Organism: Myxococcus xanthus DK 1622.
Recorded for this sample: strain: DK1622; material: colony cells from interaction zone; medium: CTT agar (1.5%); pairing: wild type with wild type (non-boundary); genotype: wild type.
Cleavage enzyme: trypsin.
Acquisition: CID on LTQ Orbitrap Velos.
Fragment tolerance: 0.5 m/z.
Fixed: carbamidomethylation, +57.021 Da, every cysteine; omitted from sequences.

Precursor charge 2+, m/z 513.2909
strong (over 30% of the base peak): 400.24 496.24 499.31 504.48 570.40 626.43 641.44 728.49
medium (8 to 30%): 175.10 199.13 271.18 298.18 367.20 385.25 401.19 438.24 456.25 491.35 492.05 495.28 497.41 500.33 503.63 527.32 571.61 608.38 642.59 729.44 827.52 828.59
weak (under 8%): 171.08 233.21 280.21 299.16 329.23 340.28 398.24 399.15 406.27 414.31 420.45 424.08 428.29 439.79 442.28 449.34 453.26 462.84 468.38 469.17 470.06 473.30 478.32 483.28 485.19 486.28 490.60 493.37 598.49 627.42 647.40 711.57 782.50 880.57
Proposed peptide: TPVSAAVPAGR (99%)
Precursor mass error: +0.7 ppm; Explained intensity: 70%; Bonds covered: 8 of 10; From protein: Serine/threonine protein kinase (MXAN_4434, Q1D418); Residues whose order the peaks leave open: P8-G10
Peak identities: {"a2": 171.08, "y1": 175.10, "b2": 199.13, "b3-H2O": 280.21, "b3": 298.18, "b4-H2O": 367.20, "b4": 385.25, "y4": 400.24, "y4 M+1": 401.19, "y9 2+": 414.31, "a5": 428.29, "b5-H2O": 438.24, "b5": 456.25, "y10 2+": 462.84, "y5": 499.31, "y5 M+1": 500.33, "parent-H2O 2+": 504.48, "b6": 527.32, "y6": 570.40, "b7-H2O": 608.38, "b7": 626.43, "b7 M+1": 627.42, "y7": 641.44, "y7 M+1": 642.59, "y8": 728.49, "y8 M+1": 729.44, "y9": 827.52, "y9 M+1": 828.59}